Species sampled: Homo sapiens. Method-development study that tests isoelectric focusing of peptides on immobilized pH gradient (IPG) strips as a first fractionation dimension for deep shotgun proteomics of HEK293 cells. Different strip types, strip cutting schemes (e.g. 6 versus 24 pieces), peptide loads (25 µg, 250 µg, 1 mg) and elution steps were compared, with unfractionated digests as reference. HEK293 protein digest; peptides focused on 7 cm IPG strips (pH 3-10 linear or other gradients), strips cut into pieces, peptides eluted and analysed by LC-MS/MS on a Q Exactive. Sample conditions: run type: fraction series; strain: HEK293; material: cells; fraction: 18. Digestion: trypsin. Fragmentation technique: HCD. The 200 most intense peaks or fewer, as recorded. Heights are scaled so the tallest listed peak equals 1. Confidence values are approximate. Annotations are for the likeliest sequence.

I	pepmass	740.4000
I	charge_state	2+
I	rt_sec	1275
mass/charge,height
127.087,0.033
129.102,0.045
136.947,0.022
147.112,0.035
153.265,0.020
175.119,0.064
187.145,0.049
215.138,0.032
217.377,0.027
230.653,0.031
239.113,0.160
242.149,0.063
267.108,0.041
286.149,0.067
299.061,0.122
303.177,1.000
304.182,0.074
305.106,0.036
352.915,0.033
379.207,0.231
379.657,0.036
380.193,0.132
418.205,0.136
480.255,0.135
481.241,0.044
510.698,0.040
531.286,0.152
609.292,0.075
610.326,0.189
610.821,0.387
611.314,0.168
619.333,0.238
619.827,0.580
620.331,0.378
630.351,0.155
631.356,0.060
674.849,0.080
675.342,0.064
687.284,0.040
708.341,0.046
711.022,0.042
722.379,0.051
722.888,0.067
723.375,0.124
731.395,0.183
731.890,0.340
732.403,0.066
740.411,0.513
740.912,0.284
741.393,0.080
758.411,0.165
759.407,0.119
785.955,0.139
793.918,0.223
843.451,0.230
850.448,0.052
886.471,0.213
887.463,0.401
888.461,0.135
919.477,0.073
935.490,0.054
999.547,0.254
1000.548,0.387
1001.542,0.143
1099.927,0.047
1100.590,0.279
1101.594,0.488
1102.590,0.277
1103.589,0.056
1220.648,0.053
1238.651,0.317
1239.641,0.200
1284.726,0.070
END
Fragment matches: 175.119 = y1, 303.177 = y2, 418.205 = y3, 531.286 = y4, 630.351 = y5, 758.411 = y6, 887.463 = y7, 1000.548 = y8, 1101.594 = y9, 1238.651 = y10, 619.827 = y10++, 242.149 = b2, 379.207 = b3, 480.255 = b4, 722.379 = b6, 850.448 = b7, 286.149 = y2-NH3, 1220.648 = y10-H2O, 610.821 = y10-H2O++, 611.314 = y10-NH3++, 674.849 = y11-H2O++, 731.395 = precursor-H2O++, 731.890 = precursor-NH3++, 187.145 = int(TL-CO), 215.138 = int(TL), 239.113 = int(HT), 481.241 = int(HTLQ(deam)), 304.182 = y2 iso1, 620.331 = y10++ iso1, 631.356 = y5 iso1, 888.461 = y7 iso1, 1102.590 = y9 iso1, 1103.589 = y9 iso2
Proposed sequence: LQHTLQ(deam)QVLDQR [0.99]
Calculated mass: 1478.7841 Da | Share of listed intensity explained: 60% | Source protein: DNA fragmentation factor subunit alpha (DFFA, O00273) | Protein's organism: Homo sapiens | Order not fixed by the main ion series: L1-Q2